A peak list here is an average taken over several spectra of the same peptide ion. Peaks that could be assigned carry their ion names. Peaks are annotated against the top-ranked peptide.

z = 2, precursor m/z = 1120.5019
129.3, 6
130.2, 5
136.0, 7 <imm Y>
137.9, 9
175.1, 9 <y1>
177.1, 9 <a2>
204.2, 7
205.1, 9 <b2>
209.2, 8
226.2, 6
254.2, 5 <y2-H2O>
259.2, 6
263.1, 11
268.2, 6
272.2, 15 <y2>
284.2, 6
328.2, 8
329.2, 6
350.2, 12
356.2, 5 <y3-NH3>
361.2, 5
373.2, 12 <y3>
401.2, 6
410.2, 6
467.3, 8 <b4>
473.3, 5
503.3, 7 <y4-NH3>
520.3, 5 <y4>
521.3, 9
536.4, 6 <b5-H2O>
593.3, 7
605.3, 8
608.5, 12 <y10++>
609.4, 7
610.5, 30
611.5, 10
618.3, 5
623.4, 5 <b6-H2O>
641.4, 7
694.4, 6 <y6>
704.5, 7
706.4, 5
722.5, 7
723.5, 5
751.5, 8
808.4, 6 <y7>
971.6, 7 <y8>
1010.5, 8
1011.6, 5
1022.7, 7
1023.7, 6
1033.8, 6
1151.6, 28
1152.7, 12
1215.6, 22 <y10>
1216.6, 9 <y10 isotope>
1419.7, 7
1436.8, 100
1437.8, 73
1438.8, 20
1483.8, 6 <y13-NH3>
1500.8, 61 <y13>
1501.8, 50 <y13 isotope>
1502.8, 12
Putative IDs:
  GFFDSSVPSTPM(ox)YNSSFTPR (99%)
Modifications: oxidation on M12; Theoretical neutral mass: 2238.9892 Da; Matched intensity: 35%; Order not shown by the fragments: G1-F2, F3-D4, S5-V7, P8-T10, P11-M12

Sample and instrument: Sample source (organism): Zea mays. Tandem mass spectra were obtained by HCD. Fragment tolerance: 0.5 m/z.